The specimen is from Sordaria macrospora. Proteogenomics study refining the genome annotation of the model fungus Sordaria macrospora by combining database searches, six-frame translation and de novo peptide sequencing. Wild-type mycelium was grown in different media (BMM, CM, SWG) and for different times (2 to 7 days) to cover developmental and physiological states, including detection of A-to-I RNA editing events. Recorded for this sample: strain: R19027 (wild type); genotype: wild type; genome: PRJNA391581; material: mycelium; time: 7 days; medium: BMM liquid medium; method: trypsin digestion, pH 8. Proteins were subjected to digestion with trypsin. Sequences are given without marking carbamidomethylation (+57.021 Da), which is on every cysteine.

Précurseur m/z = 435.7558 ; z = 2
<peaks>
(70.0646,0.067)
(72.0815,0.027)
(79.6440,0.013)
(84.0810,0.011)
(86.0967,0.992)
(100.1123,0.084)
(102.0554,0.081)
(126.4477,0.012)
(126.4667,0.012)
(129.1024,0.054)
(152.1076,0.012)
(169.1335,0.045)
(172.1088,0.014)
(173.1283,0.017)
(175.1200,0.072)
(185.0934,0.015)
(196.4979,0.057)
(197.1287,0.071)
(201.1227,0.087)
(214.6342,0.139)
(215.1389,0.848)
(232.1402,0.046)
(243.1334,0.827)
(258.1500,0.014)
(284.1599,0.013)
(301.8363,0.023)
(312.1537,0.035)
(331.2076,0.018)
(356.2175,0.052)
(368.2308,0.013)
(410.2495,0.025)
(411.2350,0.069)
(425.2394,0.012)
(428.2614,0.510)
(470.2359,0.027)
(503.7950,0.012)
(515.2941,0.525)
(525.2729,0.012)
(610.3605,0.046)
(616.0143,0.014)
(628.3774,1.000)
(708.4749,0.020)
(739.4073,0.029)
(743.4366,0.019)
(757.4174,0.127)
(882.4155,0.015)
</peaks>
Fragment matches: 175.1200 y1 +R, 232.1402 y2 +G, 331.2076 y3 +V, 428.2614 y4 +P, 214.6342 y4^2, 515.2941 y5 +S, 258.1500 y5^2, 628.3774 y6 +L, 757.4174 y7 +E, 243.1334 b2 +LE, 356.2175 b3 +L, 410.2495 y4-H2O, 411.2350 y4-NH3, 610.3605 y6-H2O, 739.4073 y7-H2O, 425.2394 b4-H2O, 215.1389 a2, 169.1335 int. PV-CO, 173.1283 int. LS-CO, 185.0934 int. SP, 197.1287 int. PV, 201.1227 int. LS, 284.1599 int. SPV, 70.0646 immonium P, 72.0815 immonium V, 86.0967 immonium L/I, 102.0554 immonium E
Proposed peptides: {"LELSPVGR": "99%"}
Calculated mass: 869.4971 Da | Precursor mass error: -0.0 ppm | Explained intensity: 93% | Backbone bonds with an ion: 7 of 7 | Protein match: IMP-specific 5'-nucleotidase 1 (SMACR_05391, A0A8S8ZNF0) | Precursor neutral mass: 869.497 Da | Termini: one end was not made by the enzyme